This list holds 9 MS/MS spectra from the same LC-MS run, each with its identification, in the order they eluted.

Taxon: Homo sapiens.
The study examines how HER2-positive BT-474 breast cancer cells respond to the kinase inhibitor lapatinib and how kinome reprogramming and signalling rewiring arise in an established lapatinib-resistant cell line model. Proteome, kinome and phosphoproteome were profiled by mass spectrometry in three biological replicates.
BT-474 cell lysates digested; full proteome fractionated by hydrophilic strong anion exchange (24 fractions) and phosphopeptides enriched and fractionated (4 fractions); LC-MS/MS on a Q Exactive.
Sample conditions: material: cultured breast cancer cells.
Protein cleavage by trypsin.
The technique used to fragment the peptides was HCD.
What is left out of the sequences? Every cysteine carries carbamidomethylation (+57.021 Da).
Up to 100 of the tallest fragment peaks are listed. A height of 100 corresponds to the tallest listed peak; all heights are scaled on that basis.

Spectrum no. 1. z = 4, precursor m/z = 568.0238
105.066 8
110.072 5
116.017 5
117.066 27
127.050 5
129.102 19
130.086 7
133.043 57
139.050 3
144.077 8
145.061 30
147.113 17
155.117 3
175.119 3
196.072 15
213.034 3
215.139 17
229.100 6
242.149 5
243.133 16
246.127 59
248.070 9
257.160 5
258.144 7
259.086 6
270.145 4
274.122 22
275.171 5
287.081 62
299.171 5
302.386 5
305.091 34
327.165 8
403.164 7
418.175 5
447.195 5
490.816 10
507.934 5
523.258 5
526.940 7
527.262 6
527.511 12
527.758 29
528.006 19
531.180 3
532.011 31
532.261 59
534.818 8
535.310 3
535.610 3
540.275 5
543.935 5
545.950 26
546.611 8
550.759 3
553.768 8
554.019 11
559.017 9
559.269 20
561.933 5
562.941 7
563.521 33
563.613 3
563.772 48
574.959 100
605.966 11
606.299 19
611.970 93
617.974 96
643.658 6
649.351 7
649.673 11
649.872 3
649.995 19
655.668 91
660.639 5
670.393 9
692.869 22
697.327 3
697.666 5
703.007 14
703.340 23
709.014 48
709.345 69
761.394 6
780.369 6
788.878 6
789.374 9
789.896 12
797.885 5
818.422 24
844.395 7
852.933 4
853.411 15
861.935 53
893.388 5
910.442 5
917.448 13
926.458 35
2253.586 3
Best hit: GSCLESGGHSNDRNKGPQLQK
Match probability: 0.99
Chemical formula: C90H149N33O34S
Fragment annotation: 110.072 is H immonium | 117.066 is a2 | 127.050 is b2-H2O | 129.102 is y1-H2O | 130.086 is y1-NH3 | 133.043 is C(cam) immonium | 145.061 is b2 | 147.113 is y1 | 215.139 is internal LE-CO | 242.149 is internal QL | 243.133 is internal LE | 246.127 is internal CL-CO | 248.070 is internal SC | 257.160 is y2-H2O | 258.144 is y2-NH3 | 274.122 is internal CL | 275.171 is y2 | 287.081 is b3-H2O | 305.091 is b3 | 403.164 is internal CLE | 418.175 is b4 | 507.934 is y13³⁺ | 526.940 is y14³⁺ | 532.011 is y19⁴⁺ | 532.261 is y19⁴⁺ isotope | 534.818 is y9²⁺ | 545.950 is y15³⁺ | 553.768 is y20⁴⁺ | 554.019 is y20⁴⁺ isotope | 563.521 is p-H2O⁴⁺ | 563.772 is p-NH3⁴⁺ | 574.959 is y16³⁺ | 617.974 is y17³⁺ | 649.351 is y11²⁺ | 655.668 is y18³⁺ | 670.393 is y6 | 692.869 is y12²⁺ | 709.014 is y19³⁺ | 709.345 is y19³⁺ isotope | 761.394 is y13²⁺ | 818.422 is y15²⁺ | 852.933 is y16-H2O²⁺ | 861.935 is y16²⁺ | 917.448 is y17-H2O²⁺ | 926.458 is y17²⁺

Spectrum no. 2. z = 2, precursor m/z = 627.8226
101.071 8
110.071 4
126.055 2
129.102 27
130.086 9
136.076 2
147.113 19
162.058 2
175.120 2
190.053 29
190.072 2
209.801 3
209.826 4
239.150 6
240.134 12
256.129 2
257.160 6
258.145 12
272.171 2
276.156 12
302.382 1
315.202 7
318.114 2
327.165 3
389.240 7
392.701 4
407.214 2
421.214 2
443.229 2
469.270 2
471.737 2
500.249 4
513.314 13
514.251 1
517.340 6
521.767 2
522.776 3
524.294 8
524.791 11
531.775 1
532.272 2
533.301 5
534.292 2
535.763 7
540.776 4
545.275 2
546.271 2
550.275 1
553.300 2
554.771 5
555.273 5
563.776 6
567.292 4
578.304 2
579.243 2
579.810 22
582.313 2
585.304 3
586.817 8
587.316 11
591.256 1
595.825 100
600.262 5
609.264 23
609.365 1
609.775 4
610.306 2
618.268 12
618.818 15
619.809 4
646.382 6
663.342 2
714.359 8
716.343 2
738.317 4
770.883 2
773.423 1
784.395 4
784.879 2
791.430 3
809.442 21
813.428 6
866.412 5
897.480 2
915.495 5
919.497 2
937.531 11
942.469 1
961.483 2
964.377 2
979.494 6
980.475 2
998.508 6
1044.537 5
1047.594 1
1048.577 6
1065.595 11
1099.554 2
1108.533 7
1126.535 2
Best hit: [+42.0106]-M[+15.9949]QKYEKLEK
Match probability: 0.99
Chemical formula: C55H91N13O18S
Fragment annotation: 101.071 is Q immonium | 129.102 is y1-H2O | 130.086 is y1-NH3 | 136.076 is Y immonium | 147.113 is y1 | 162.058 is a1 | 190.053 is b1 | 258.145 is y2-H2O | 276.156 is y2 | 318.114 is b2 | 389.240 is y3 | 469.270 is y7²⁺ | 517.340 is y4 | 524.294 is y8-H2O²⁺ | 524.791 is y8-NH3²⁺ | 533.301 is y8²⁺ | 534.292 is internal YEKL | 545.275 is b4-CH4SO | 554.771 is b8²⁺ | 555.273 is b8²⁺ isotope | 591.256 is b4-H2O | 595.825 is p-CH4SO²⁺ | 609.264 is b4 | 618.818 is p-H2O²⁺ | 646.382 is y5 | 738.317 is b5 | 791.430 is y6-H2O | 809.442 is y6 | 866.412 is b6 | 915.495 is b7-CH4SO | 937.531 is y7 | 961.483 is b7-H2O | 979.494 is b7 | 1044.537 is b8-CH4SO | 1047.594 is y8-H2O | 1048.577 is y8-NH3 | 1065.595 is y8 | 1108.533 is b8
Likely interfering peptide: KRGPSEETGGAVFDHPAK (3+), giving 315.202 is y3 | 567.292 is y5 | 714.359 is y6 | 784.395 is b7 | 813.428 is y7 | 942.469 is b9 | 998.508 is y10 | 1099.554 is y11

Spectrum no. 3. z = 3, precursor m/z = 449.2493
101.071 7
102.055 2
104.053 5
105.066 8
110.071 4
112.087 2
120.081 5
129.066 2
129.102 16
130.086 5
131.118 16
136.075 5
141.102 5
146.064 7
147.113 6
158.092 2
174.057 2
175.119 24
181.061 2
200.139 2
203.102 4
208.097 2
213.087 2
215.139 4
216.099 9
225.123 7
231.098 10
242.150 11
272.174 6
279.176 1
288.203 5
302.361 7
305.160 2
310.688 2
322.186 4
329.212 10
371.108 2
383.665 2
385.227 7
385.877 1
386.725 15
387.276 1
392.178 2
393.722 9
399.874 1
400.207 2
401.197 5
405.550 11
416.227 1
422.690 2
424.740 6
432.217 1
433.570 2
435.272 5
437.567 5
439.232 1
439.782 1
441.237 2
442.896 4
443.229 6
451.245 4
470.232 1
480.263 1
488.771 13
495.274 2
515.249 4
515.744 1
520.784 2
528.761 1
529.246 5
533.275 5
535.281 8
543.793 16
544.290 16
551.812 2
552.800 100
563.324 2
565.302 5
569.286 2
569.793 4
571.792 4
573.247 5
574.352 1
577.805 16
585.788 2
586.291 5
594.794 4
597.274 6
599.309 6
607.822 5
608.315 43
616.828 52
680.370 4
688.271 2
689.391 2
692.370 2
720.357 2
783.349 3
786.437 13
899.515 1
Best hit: LQQQREQIFR
Match probability: 0.99
Chemical formula: C58H96N20O17
Fragment annotation: 101.071 is Q immonium | 102.055 is E immonium | 112.087 is R-NH3 immonium | 120.081 is F immonium | 158.092 is y1-NH3 | 175.119 is y1 | 225.123 is b2-NH3 | 242.150 is b2 | 305.160 is y2-NH3 | 322.186 is y2 | 416.227 is y6-NH3²⁺ | 424.740 is y6²⁺ | 435.272 is y3 | 480.263 is b4-H2O | 488.771 is y7²⁺ | 543.793 is y8-H2O²⁺ | 544.290 is y8-NH3²⁺ | 552.800 is y8²⁺ | 563.324 is y4 | 577.805 is b9-NH3²⁺ | 607.822 is y9-H2O²⁺ | 608.315 is y9-NH3²⁺ | 616.828 is y9²⁺ | 692.370 is y5

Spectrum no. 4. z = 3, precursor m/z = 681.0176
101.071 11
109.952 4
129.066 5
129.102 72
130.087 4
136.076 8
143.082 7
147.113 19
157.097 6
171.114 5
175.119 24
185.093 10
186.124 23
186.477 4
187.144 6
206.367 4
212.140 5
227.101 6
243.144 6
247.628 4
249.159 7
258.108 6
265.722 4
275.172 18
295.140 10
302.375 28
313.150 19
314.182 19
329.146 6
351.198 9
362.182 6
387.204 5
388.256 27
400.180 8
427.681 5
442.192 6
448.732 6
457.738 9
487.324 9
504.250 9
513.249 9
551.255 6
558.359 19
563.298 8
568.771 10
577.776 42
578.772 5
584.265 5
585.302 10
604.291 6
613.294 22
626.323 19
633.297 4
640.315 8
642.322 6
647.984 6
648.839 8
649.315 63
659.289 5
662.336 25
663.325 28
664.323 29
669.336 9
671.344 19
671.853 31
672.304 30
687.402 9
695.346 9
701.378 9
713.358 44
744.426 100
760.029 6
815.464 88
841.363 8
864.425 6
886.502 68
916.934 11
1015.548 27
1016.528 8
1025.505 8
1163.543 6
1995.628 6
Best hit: AGGKPSQSPSQEAAGEAVLGAK via the M+1 peak
Match probability: 0.90
Chemical formula: C85H142N26O32
Fragment annotation: 101.071 is a2 | 129.066 is b2 | 129.102 is y1-H2O | 130.087 is y1-NH3 | 143.082 is internal AA | 147.113 is y1 | 157.097 is internal PS-CO | 171.114 is internal AV | 185.093 is internal PS | 186.124 is internal GK | 243.144 is internal GGK | 258.108 is internal QE | 275.172 is y3 | 295.140 is internal PSQ-H2O | 313.150 is internal PSQ | 314.182 is b4 | 329.146 is internal QEA | 388.256 is y4 | 400.180 is internal PSQS | 442.192 is internal PSQE | 487.324 is y5 | 504.250 is b11-H2O²⁺ | 513.249 is b11²⁺ | 558.359 is y6 | 563.298 is y12-H2O²⁺ | 568.771 is b12-H2O²⁺ | 577.776 is b12²⁺ | 584.265 is internal PSQSPS | 604.291 is b13-H2O²⁺ | 613.294 is b13²⁺ | 626.323 is b7 | 687.402 is y7 | 695.346 is b8-H2O | 713.358 is b8 | 744.426 is y8 | 815.464 is y9 | 886.502 is y10 | 1015.548 is y11 | 1025.505 is b11

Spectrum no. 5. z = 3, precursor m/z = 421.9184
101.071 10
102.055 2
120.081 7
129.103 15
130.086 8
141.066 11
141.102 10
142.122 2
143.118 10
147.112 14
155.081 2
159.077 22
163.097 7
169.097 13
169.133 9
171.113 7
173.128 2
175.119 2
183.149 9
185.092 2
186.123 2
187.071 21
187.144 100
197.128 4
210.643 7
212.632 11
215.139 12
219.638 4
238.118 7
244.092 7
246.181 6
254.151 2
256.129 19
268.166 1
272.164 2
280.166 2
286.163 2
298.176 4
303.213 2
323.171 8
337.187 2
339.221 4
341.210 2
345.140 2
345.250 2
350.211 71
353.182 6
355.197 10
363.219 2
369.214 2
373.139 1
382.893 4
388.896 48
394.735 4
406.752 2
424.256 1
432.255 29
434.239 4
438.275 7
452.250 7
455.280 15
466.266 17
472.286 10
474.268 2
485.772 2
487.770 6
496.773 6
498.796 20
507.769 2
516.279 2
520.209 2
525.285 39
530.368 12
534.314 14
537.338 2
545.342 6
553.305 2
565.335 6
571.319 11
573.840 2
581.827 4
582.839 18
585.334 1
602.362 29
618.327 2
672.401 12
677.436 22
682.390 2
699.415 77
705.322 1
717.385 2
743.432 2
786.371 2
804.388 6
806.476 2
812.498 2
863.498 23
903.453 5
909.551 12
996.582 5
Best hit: VPASPLPGLERK
Match probability: 0.99
Chemical formula: C57H98N16O16
Fragment annotation: 102.055 is E immonium | 129.103 is y1-H2O | 130.086 is y1-NH3 | 147.112 is y1 | 169.133 is a2 | 197.128 is b2 | 238.118 is internal PAS-H2O | 256.129 is internal PAS | 268.166 is b3 | 280.166 is internal SPL-H2O | 298.176 is internal SPL | 303.213 is y2 | 337.187 is b4-H2O | 350.211 is y6²⁺ | 353.182 is internal PASP | 355.197 is b4 | 369.214 is internal ASPL | 388.896 is y11³⁺ | 406.752 is y7²⁺ | 424.256 is a5 | 432.255 is y3 | 434.239 is b5-H2O | 452.250 is b5 | 455.280 is y8²⁺ | 466.266 is internal PASPL | 498.796 is y9²⁺ | 534.314 is y10²⁺ | 537.338 is a6 | 545.342 is y4 | 553.305 is internal PGLER | 565.335 is b6 | 573.840 is y11-H2O²⁺ | 582.839 is y11²⁺ | 585.334 is y5-NH3 | 602.362 is y5 | 682.390 is y6-NH3 | 699.415 is y6 | 812.498 is y7 | 909.551 is y8 | 996.582 is y9
Likely interfering peptide: TLGEGEFGKVVK (3+), giving 215.139 is b2 | 246.181 is y2 | 345.250 is y3 | 530.368 is y5 | 677.436 is y6 | 806.476 is y7 | 863.498 is y8

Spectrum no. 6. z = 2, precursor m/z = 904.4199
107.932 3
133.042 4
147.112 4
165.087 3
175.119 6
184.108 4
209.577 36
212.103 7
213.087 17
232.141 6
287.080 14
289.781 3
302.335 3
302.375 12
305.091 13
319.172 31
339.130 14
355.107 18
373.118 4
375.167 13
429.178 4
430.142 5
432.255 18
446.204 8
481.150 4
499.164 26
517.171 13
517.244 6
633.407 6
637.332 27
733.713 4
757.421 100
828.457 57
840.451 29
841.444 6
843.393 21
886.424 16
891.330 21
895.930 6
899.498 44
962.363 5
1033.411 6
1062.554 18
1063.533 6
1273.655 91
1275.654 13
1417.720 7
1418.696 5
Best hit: [+42.0106]-TSCGSPNYAAPEVISGR
Match probability: 0.99
Chemical formula: C75H118N22O28S
Fragment annotation: 133.042 is C(cam) immonium | 175.119 is y1 | 184.108 is internal PN-CO | 212.103 is internal PN | 213.087 is b2-H2O | 232.141 is y2 | 287.080 is internal SCG-H2O | 305.091 is internal SCG | 319.172 is y3 | 373.118 is b3-H2O | 375.167 is internal PNY | 430.142 is b4-H2O | 432.255 is y4 | 446.204 is internal PNYA | 517.171 is b5-H2O | 517.244 is internal PNYAA | 637.332 is y12²⁺ | 757.421 is y7 | 828.457 is y8 | 891.330 is b8-H2O | 899.498 is y9 | 962.363 is b9-H2O | 1033.411 is b10-H2O | 1062.554 is y10 | 1273.655 is y12 | 1417.720 is y14

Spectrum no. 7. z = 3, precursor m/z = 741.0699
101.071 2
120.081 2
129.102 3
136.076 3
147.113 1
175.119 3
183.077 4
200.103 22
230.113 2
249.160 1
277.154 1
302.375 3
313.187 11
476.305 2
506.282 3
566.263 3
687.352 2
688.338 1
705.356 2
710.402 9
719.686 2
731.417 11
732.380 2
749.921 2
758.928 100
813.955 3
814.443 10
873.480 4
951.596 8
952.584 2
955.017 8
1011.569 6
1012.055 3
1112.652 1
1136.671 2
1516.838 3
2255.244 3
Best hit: AQLYTQPPGEGQPPLKELVR
Match probability: 0.90
Chemical formula: C100H161N27O30
Fragment annotation: 101.071 is Q immonium | 136.076 is Y immonium | 175.119 is y1 | 183.077 is b2-NH3 | 200.103 is b2 | 230.113 is internal TQ | 249.160 is internal LY-CO | 277.154 is internal LY | 313.187 is b3 | 476.305 is y8²⁺ | 687.352 is b6-H2O | 705.356 is b6 | 710.402 is y13²⁺ | 749.921 is y14-H2O²⁺ | 758.928 is y14²⁺ | 813.955 is y15-H2O²⁺ | 814.443 is y15-NH3²⁺ | 873.480 is y16²⁺ | 951.596 is y8 | 955.017 is y17²⁺ | 1136.671 is y10 | 1516.838 is y14

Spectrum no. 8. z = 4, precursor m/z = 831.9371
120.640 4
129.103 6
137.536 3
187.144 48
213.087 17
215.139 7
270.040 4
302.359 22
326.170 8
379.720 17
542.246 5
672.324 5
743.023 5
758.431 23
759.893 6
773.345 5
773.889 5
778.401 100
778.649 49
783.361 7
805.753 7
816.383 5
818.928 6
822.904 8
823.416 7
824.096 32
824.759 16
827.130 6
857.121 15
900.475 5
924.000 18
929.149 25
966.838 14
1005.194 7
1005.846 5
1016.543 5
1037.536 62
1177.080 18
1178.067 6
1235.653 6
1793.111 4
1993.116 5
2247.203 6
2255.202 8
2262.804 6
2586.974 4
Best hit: TLPDLSEVGPFHGQPLGPGLRPGEDPKGPFGR
Match probability: 0.90
Chemical formula: C150H230N42O44
Fragment annotation: 187.144 is a2 | 213.087 is internal PD | 215.139 is b2 | 326.170 is internal LPD | 379.720 is y7²⁺ | 542.246 is internal PDLSE | 758.431 is y7 | 778.401 is y30⁴⁺ | 778.649 is y30⁴⁺ isotope | 818.928 is y16²⁺ | 824.096 is y24³⁺ | 857.121 is y25³⁺ | 924.000 is y18²⁺ | 929.149 is y27³⁺ | 966.838 is y28³⁺ | 1005.194 is y29³⁺ | 1016.543 is y20²⁺ | 1037.536 is y30³⁺ | 1235.653 is y24²⁺

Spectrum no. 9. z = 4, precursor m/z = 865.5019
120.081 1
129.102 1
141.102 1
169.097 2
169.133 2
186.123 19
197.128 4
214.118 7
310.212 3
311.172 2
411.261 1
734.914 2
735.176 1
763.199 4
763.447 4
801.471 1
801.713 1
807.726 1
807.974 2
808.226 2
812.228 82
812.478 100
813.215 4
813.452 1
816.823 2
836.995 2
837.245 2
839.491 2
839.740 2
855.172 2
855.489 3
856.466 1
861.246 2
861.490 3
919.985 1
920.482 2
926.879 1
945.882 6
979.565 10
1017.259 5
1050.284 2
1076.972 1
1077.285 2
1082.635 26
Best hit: NVPVITGSKDLQNVNITLRILFRPVASQLPR
Match probability: 0.90
Chemical formula: C155H264N46O43
Fragment annotation: 120.081 is F immonium | 186.123 is a2 | 214.118 is b2 | 310.212 is internal PVI | 311.172 is b3 | 411.261 is internal PVIT | 812.228 is y29⁴⁺ | 812.478 is y29⁴⁺ isotope | 816.823 is y21³⁺ | 836.995 is y30⁴⁺ | 837.245 is y30⁴⁺ isotope | 855.172 is y22³⁺ | 861.246 is p-NH3⁴⁺ | 861.490 is p-NH3⁴⁺ isotope | 926.879 is y24³⁺ | 945.882 is y25³⁺ | 979.565 is y26³⁺ | 1017.259 is y27³⁺ | 1050.284 is y28³⁺ | 1082.635 is y29³⁺